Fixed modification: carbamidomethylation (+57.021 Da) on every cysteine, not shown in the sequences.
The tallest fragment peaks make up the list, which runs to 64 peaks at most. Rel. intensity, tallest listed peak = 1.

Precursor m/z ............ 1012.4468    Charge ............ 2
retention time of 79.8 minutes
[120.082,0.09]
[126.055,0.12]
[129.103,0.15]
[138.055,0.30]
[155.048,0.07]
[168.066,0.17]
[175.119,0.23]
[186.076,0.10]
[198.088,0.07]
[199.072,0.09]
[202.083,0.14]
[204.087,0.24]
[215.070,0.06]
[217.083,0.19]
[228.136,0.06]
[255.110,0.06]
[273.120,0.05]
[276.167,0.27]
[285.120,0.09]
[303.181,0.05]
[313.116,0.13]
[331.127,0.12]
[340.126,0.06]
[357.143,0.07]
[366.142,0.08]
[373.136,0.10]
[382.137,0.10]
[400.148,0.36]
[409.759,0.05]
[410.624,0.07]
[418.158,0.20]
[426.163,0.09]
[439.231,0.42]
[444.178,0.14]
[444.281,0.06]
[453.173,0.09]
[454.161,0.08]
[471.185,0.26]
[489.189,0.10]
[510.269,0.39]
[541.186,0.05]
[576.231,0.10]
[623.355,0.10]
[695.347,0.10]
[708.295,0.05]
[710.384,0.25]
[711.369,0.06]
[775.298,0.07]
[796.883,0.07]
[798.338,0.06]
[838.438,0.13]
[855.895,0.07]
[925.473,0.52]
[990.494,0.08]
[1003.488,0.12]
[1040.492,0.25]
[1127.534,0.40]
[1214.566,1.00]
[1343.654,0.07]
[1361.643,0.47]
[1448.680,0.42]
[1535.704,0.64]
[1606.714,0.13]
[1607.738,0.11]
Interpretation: DTNSASSFSSDSQSLAYTR
Conf.: 0.99
Modifications: none
Formula: C82H126N24O36
Monoisotopic mass: 2022.8767 Da
Bond coverage: 17 of 18
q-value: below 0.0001
Neutral mass: 2022.879 Da
Annotation:
[120.082,0.09] = immonium F
[126.055,0.12] = ?
[129.103,0.15] = ?
[138.055,0.30] = ?
[155.048,0.07] = ?
[168.066,0.17] = ?
[175.119,0.23] = y1
[186.076,0.10] = ?
[198.088,0.07] = ?
[199.072,0.09] = b2-H2O
[202.083,0.14] = int(NS)
[204.087,0.24] = ?
[215.070,0.06] = ?
[217.083,0.19] = b2
[228.136,0.06] = ?
[255.110,0.06] = int(NSA-H2O)
[273.120,0.05] = int(NSA)
[276.167,0.27] = y2
[285.120,0.09] = ?
[303.181,0.05] = ?
[313.116,0.13] = b3-H2O
[331.127,0.12] = b3
[340.126,0.06] = ?
[357.143,0.07] = ?
[366.142,0.08] = ?
[373.136,0.10] = ?
[382.137,0.10] = ?
[400.148,0.36] = b4-H2O
[409.759,0.05] = ?
[410.624,0.07] = ?
[418.158,0.20] = b4
[426.163,0.09] = ?
[439.231,0.42] = y3
[444.178,0.14] = ?
[444.281,0.06] = ?
[453.173,0.09] = ?
[454.161,0.08] = ?
[471.185,0.26] = b5-H2O
[489.189,0.10] = b5
[510.269,0.39] = y4
[541.186,0.05] = ?
[576.231,0.10] = b6
[623.355,0.10] = y5
[695.347,0.10] = ?
[708.295,0.05] = ?
[710.384,0.25] = y6
[711.369,0.06] = ?
[775.298,0.07] = ?
[796.883,0.07] = ?
[798.338,0.06] = ?
[838.438,0.13] = y7
[855.895,0.07] = ?
[925.473,0.52] = y8
[990.494,0.08] = ?
[1003.488,0.12] = ?
[1040.492,0.25] = y9
[1127.534,0.40] = y10
[1214.566,1.00] = y11
[1343.654,0.07] = ?
[1361.643,0.47] = y12
[1448.680,0.42] = y13
[1535.704,0.64] = y14
[1606.714,0.13] = y15
[1607.738,0.11] = ?

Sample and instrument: Sampled organism(s): Dreissena rostriformis bugensis. Conditions of this sample: material: digestive gland. Enzyme used for proteolysis: trypsin. The experiment used Q Exactive HF-X as its mass spectrometer.